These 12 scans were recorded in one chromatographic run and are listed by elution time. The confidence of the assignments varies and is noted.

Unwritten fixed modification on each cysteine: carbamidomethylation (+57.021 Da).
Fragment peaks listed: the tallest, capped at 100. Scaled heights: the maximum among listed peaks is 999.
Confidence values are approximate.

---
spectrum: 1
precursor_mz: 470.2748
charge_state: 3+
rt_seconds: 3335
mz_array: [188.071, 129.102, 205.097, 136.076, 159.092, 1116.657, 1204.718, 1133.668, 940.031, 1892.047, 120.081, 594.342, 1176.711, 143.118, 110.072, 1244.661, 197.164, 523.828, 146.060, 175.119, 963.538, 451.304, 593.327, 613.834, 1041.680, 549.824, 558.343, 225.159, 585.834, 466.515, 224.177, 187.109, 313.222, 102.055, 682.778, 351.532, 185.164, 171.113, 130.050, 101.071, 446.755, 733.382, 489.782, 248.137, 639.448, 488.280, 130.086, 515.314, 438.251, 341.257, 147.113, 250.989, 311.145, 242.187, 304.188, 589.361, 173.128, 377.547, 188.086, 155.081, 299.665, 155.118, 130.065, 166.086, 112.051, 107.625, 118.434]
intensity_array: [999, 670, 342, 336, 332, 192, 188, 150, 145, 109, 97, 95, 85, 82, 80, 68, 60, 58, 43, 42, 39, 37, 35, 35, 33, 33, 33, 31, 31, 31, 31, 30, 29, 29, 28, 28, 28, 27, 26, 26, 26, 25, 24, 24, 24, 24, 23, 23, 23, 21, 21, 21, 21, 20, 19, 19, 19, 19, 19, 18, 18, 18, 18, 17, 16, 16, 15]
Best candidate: KLVLIRHGESAW
ID confidence: high, 90%
Modifications: none
Peak assignments:
y1	205.097
b2	242.187
b3	341.257
b9 2+	523.828
b11	1204.718
b2-H2O	224.177
b2-NH3	225.159
b9-NH3 2+	515.314
b10-NH3	1116.657
b10-H2O 2+	558.343
imm E	102.055
imm H	110.072
imm W	159.092

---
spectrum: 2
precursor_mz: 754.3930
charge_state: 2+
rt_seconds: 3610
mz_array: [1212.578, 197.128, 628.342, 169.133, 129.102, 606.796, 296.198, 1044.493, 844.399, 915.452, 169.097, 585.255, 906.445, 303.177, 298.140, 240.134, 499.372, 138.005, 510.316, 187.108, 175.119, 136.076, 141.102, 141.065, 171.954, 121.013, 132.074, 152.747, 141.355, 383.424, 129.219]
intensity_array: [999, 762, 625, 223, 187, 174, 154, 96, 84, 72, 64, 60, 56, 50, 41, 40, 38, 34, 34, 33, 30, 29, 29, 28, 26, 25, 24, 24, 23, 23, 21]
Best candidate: PVVPAEATDPVEQR
ID confidence: very high, 99%
Modifications: none
Peak assignments:
y1	175.119
y2	303.177
y5	628.342
y8	915.452
y9	1044.493
y11	1212.578
y11 2+	606.796
b2	197.128
b3	296.198
a2	169.133
int. PA-CO	141.102
int. PA	169.097
int. PAE	298.140
int. PAEATD	585.255

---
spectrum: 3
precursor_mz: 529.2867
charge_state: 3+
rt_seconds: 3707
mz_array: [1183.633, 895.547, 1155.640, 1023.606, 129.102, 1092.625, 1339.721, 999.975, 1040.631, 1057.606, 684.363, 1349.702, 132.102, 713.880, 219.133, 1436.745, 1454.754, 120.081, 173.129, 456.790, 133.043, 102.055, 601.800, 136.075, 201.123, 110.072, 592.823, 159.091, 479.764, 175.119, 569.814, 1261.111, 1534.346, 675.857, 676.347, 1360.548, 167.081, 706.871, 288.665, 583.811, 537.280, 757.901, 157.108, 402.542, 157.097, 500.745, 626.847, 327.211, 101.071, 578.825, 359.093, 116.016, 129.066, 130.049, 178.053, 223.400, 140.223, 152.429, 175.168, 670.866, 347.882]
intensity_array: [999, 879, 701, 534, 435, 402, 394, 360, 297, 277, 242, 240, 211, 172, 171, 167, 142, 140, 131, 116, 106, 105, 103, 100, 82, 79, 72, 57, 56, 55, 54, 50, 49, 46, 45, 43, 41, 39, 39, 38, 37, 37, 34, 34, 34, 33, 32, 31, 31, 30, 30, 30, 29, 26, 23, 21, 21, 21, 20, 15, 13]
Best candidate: RAVLRIADQCPSSL
ID confidence: high, 90%
Modifications: only the fixed ones
Peak assignments:
y1	132.102
y2	219.133
b3	327.211
b8	895.547
b9	1023.606
b10	1183.633
b12 2+	684.363
b13	1454.754
y2-H2O	201.123
y13-NH3 2+	706.871
b10-NH3 2+	583.811
b12-H2O	1349.702
b12-NH3 2+	675.857
b13-H2O	1436.745
a10	1155.640
imm Q	101.071
imm C(cam)	133.043

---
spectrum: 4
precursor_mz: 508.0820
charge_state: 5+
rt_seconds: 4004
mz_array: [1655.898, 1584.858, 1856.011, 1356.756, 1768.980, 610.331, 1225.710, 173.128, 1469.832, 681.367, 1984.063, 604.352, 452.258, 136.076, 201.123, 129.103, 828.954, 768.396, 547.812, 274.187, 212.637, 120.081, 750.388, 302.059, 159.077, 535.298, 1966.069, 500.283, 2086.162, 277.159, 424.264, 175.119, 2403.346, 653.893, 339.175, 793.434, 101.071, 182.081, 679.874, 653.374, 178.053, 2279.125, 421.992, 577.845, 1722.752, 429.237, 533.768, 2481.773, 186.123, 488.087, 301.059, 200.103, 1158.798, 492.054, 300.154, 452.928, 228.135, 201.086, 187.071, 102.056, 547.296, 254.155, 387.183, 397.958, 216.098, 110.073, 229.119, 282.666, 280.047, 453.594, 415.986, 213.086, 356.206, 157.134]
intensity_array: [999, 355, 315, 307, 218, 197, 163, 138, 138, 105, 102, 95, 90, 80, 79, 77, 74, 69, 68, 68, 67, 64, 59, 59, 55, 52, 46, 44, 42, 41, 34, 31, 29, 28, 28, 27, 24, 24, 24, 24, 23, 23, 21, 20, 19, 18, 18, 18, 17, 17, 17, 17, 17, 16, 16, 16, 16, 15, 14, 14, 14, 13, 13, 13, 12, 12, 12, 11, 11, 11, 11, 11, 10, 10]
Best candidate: [Gln->pyro-Glu]-QRAITGASLADIMAKRNQKPEVR
ID confidence: very high, 99%
Modifications: cyclisation to pyroglutamate on the N-terminus
Peak assignments:
y1	175.119
y2	274.187
y4	500.283
y9 2+	577.845
y10	1225.710
y11	1356.756
y11 3+	452.928
y12	1469.832
y13	1584.858
y14	1655.898
y15	1768.980
y16	1856.011
y18	1984.063
b3	339.175
b4	452.258
b5 2+	277.159
b6	610.331
b7	681.367
b8	768.396
y10-H2O 2+	604.352
y18-H2O	1966.069
b5-H2O	535.298
b8-H2O	750.388
a4	424.264
a7	653.374
int. TG	159.077
int. SL-CO	173.128
int. AD	187.071
int. SL	201.123
int. GAS	216.098
int. DI	229.119
int. LAD	300.154
imm Q	101.071
imm E	102.056

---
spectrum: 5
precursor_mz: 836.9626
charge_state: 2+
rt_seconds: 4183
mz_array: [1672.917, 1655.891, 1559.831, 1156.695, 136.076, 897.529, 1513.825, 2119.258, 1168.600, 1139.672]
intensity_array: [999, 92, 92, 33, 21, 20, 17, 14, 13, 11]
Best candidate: [Gln->pyro-Glu]-QLYENKPRRPYIL
ID confidence: low, 60%
Peak assignments:
y9	1156.695
b9	1168.600
y7-NH3	897.529
y9-NH3	1139.672
p	1672.917
imm Y	136.076

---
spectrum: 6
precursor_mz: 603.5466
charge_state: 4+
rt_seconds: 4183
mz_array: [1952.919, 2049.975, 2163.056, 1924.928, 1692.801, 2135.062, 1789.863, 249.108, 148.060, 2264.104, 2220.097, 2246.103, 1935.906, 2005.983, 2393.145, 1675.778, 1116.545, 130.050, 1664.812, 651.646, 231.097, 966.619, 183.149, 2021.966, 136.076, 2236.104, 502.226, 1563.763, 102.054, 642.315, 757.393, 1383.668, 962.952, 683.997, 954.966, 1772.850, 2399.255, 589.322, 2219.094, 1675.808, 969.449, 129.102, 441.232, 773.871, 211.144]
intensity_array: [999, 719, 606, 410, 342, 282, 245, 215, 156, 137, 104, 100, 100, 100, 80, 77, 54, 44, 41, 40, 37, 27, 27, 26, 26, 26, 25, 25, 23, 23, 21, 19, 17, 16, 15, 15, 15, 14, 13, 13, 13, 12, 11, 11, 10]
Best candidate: SREEVRFPDRQYEPYPITE
ID confidence: very high, 99%
Modifications: none
Peak assignments:
y1	148.060
y2	249.108
b4	502.226
b6	757.393
b9	1116.545
b12	1563.763
b13	1692.801
b14	1789.863
b15	1952.919
b15 3+	651.646
b16	2049.975
b16 3+	683.997
b17	2163.056
b18	2264.104
y1-H2O	130.050
y2-H2O	231.097
y4-H2O	441.232
y16-NH3	2021.966
b11-NH3	1383.668
b12-NH3 2+	773.871
b13-NH3	1675.778
b15-NH3	1935.906
b18-H2O	2246.103
a13	1664.812
a15	1924.928
a17	2135.062
a18	2236.104
int. PI-CO	183.149
int. PI	211.144
imm E	102.054
imm Y	136.076

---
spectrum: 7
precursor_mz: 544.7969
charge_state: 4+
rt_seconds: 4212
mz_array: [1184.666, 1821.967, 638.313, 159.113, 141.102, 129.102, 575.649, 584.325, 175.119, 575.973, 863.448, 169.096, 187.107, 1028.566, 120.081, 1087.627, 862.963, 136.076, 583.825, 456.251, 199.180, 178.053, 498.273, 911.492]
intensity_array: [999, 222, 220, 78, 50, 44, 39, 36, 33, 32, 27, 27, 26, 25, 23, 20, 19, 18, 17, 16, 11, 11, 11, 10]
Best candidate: SVPAPPSQLDPRQVEMIRR
ID confidence: high, 90%
Modifications: none
Peak assignments:
y1	175.119
y8	1087.627
y9	1184.666
y14 2+	862.963
y14 3+	575.649
y15	1821.967
y15 2+	911.492
y17 4+	498.273
b2	187.107
y9-H2O 2+	583.825
y9-NH3 2+	584.325
b2-H2O	169.096
a2	159.113
int. PPSQLD	638.313

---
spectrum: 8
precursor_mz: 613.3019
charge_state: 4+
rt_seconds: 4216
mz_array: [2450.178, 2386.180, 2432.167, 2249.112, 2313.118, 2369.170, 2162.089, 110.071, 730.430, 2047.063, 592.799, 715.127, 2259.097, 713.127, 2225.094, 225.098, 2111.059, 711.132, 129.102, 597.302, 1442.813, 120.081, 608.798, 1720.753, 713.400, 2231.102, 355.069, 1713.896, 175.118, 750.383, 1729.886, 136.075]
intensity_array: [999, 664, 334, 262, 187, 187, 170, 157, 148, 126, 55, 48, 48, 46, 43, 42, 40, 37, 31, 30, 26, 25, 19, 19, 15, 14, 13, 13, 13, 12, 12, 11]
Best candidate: HSDGM[Oxidation]FTSELSRLQDSARLQR
ID confidence: high, 90%
Modifications: oxidation on M5
Peak assignments:
y1	175.118
y6	730.430
y12	1442.813
y18	2111.059
y20	2313.118
b2	225.098
b15	1720.753
y6-NH3	713.400
y18-CH4SO	2047.063
y19-CH4SO	2162.089
y20-CH4SO	2249.112
p-CH4SO 4+	597.302
p-H2O 4+	608.798
p	2450.178
imm H	110.071
imm F	120.081

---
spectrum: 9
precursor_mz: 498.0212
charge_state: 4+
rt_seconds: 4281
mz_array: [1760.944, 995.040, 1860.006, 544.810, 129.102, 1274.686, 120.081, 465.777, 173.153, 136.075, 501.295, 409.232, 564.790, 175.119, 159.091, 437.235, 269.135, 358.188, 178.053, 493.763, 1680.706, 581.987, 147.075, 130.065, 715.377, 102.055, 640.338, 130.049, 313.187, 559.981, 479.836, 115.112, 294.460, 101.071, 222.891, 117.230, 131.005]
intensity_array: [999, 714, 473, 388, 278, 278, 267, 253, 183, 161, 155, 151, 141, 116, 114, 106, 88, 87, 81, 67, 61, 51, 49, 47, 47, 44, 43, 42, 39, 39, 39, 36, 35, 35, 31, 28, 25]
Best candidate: [Acetyl]-SVSRKDWSALSSLARQR
ID confidence: very high, 99%
Modifications: acetylation on the N-terminus
Peak assignments:
y1	175.119
y7 2+	409.232
y8 2+	465.777
y9 2+	501.295
y10 2+	544.810
y11	1274.686
y15	1760.944
y16	1860.006
b1	130.049
b6	715.377
b6 2+	358.188
a1	102.055
p-NH3 4+	493.763
imm Q	101.071
imm W	159.091

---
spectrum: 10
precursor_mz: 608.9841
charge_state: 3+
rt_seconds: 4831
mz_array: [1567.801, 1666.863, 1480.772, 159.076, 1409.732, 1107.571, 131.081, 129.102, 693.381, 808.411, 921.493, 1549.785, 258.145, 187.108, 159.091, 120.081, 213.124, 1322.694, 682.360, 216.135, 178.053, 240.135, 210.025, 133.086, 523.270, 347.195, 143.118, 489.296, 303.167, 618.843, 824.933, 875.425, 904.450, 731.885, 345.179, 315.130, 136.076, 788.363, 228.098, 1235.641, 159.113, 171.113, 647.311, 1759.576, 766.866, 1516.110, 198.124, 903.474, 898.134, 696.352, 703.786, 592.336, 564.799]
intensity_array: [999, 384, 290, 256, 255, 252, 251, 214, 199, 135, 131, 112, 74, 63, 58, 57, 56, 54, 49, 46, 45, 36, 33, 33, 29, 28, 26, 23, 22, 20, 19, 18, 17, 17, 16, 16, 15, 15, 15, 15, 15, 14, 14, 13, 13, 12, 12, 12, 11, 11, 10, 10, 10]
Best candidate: SAVSASSKWLDGFRKW
ID confidence: very high, 99%
Modifications: none
Peak assignments:
y3	489.296
y5	693.381
y5 2+	347.195
y6	808.411
y7	921.493
y8	1107.571
y10	1322.694
y11	1409.732
y12	1480.772
y13	1567.801
y13 3+	523.270
y14	1666.863
b2	159.076
b3	258.145
b4	345.179
b9	904.450
y12-H2O 2+	731.885
y13-H2O	1549.785
y14-H2O 2+	824.933
b3-H2O	240.135
a2	131.081
int. AV-CO	143.118
int. VS-CO	159.113
int. AV	171.113
int. VS	187.108
int. SK-H2O	198.124
int. SK	216.135
int. SSK	303.167
imm F	120.081
imm W	159.091

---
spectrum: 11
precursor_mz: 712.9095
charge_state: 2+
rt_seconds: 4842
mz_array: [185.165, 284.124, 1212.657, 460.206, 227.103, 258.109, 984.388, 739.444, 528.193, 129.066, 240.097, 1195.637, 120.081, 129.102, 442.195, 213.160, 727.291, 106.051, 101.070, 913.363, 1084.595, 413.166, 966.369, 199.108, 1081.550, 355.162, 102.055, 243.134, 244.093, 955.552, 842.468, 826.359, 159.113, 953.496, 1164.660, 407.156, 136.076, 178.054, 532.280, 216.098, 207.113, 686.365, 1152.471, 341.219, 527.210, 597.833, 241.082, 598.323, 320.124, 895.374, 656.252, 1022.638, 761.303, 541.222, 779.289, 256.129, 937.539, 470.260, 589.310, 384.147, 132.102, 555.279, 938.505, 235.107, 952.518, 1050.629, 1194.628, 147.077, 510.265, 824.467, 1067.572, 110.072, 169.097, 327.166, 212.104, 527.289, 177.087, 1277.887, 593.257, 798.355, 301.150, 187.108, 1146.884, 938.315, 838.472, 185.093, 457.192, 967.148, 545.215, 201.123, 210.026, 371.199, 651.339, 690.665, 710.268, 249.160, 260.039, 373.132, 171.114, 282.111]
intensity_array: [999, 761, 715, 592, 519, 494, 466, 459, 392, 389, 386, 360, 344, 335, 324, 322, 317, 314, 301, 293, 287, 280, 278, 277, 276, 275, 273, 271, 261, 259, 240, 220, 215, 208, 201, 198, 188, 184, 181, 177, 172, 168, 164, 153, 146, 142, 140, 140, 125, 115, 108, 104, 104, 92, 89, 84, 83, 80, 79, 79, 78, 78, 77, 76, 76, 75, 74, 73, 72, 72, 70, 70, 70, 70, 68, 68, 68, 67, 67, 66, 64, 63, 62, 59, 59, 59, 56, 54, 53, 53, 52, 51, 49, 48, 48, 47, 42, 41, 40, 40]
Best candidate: VIQELRPTLNEL
ID confidence: very high, 99%
Modifications: none
Peak assignments:
y1	132.102
y5	589.310
y6	686.365
y7	842.468
y8	955.552
y9	1084.595
y10	1212.657
b2	213.160
b3	341.219
b4	470.260
b6	739.444
b8	937.539
b9	1050.629
b10	1164.660
y2-H2O	243.134
y7-H2O	824.467
y9-NH3	1067.572
y10-H2O	1194.628
y10-NH3	1195.637
y10-H2O 2+	597.833
y10-NH3 2+	598.323
a2	185.165
a9	1022.638
int. QELR	527.289
int. PTLNE	555.279
imm Q	101.070
imm E	102.055

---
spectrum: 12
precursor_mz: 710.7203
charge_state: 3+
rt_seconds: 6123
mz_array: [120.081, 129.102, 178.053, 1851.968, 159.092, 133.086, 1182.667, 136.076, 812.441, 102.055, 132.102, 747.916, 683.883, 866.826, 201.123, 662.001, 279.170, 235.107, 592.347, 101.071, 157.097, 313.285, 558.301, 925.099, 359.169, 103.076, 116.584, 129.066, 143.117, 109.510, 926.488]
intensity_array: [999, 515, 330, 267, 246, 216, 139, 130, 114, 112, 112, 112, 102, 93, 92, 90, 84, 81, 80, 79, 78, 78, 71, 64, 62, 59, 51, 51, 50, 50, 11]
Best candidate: KVDLQAKLDNLQQEIDFL
ID confidence: high, 90%
Modifications: none
Peak assignments:
y1	132.102
y2	279.170
b12 2+	683.883
b13 2+	747.916
b14 2+	812.441
b16	1851.968
b16 2+	926.488
imm Q	101.071
imm E	102.055
imm F	120.081

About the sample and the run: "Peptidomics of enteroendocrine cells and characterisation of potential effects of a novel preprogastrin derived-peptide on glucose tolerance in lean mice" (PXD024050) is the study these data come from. Sample source (organism): Mus musculus. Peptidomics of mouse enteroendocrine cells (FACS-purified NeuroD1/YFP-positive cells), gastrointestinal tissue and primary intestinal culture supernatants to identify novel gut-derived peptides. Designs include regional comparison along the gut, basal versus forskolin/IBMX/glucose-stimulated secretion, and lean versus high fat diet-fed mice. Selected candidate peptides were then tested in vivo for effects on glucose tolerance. Sample preparation did not include digestion with a protease. The data come from Q Exactive.